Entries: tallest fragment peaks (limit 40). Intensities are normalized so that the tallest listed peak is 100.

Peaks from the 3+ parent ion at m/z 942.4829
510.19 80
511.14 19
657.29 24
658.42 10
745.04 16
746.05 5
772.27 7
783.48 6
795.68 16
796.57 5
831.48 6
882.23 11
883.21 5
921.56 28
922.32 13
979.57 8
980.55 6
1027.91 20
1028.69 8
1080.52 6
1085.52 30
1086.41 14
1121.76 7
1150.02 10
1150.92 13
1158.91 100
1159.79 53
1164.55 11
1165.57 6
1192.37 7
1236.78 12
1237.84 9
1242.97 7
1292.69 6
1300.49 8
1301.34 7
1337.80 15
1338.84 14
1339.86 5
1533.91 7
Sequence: LLDTPIKNLLDTPVKTQYDFPSC[+47.9847]R 0.85
Mods: trioxidation on C23
Molecular formula: C125H201N31O41S
Explained intensity: 70%
Bond coverage: 12 of 23
Protein: Methylcytosine dioxygenase TET2 (TET2, Q6N021)
Precursor neutral mass: 2824.427 Da
Order taken from the database: P5-L10, P13-V14, Q17-Y18, P21-R24
Marked peaks: 510.19 -> y4, 511.14 -> y4 13C, 657.29 -> y5, 658.42 -> y5 13C, 745.04 -> y12 2+, 772.27 -> y6, 795.68 -> y13 2+, 831.48 -> b15 2+, 882.23 -> b16 2+, 1027.91 -> b18 2+, 1085.52 -> b19 2+, 1121.76 -> b10, 1158.91 -> b20 2+, 1164.55 -> y9, 1165.57 -> y9 13C, 1192.37 -> y20 2+, 1236.78 -> b11, 1237.84 -> b11 13C, 1242.97 -> y21 2+, 1292.69 -> y10, 1300.49 -> y22 2+, 1337.80 -> b12, 1338.84 -> b12 13C, 1533.91 -> b14

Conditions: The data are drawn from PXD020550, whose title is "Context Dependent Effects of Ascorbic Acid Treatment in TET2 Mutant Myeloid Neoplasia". Sample: Homo sapiens. The study examines how ascorbic acid restores TET2 dioxygenase activity in TET2-mutant myeloid neoplasia and how lysine acetylation of TET2 modulates this effect. These runs are LC-MS/MS analyses of TET2 protein, ectopically expressed in HEK293T cells and immunoprecipitated, to map lysine acetylation sites. Protein cleavage by trypsin. These are CID spectra acquired on LTQ Orbitrap Elite. MS2 resolution: low (0.5 m/z tolerance).